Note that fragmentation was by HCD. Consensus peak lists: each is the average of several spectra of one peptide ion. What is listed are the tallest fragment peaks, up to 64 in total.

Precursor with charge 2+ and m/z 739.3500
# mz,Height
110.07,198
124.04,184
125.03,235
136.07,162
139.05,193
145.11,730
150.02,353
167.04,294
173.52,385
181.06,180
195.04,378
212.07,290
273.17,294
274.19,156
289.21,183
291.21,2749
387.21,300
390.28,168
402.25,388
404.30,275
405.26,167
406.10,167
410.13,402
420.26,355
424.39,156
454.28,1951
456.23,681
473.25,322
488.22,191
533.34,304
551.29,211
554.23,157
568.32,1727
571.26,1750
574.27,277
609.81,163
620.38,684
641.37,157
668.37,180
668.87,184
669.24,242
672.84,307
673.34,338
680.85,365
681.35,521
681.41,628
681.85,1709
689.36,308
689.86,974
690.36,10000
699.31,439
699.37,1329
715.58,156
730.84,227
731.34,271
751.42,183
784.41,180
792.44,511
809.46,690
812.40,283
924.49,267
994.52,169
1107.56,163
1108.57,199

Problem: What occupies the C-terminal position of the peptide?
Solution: Lysine [K].

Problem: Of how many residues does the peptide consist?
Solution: 9 amino acid residues.

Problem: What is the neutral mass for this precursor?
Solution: 1476.685 Da [(m/z − 1.00728) × 2].

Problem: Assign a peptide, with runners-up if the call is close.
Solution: [iTRAQ4plex]-QNS[Phospho]DQINYK[iTRAQ4plex]
Conf.: 99%
Other candidates: n/a

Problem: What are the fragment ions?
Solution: 136.07 (immonium Y), 145.11 (tag ion), 273.17 (b1), 274.19 (y1-17), 291.21 (y1), 387.21 (b2), 454.28 (y2), 456.23 (b3-98), 551.29 (y3-17), 568.32 (y3), 571.26 (b4-98), 669.24 (b4), 681.41 (y4), 690.36 (precursor-98(2+)), 699.31 (b5-98), 730.84 (precursor-17(2+)), 731.34 (precursor-17(2+) iso1), 792.44 (y5-17), 809.46 (y5), 812.40 (b6-98), 924.49 (y6), 1107.56 (y8-98), 1108.57 (y8-98 iso1)

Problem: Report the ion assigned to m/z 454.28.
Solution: m/z 454.28 is identified as y2, representing the last 2 residues (YK), charge 1+.

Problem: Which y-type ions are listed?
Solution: y1, y2, y3, y4, y5 and y6.